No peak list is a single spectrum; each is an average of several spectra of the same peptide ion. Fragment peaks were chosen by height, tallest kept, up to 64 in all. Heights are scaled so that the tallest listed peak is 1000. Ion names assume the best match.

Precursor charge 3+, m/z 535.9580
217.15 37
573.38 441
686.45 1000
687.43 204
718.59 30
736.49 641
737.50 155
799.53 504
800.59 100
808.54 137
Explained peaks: 736.49 [y6], 573.38 [b5], 686.45 [b6], 799.53 [b7], 718.59 [y6-H2O], 687.43 [b6 13C], 737.50 [y6 13C], 800.59 [b7 13C]
Leading candidate: RDVDSLLAFVN[Deamidated]SLR
Estimated probability: 0.90
PTMs: deamidation on N11 | Calculated monoisotopic mass: 1604.8522 Da | Bond coverage: 4 of 13

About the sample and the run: Species: Zea mays. These are HCD spectra. MS2 resolution: low (0.5 m/z tolerance).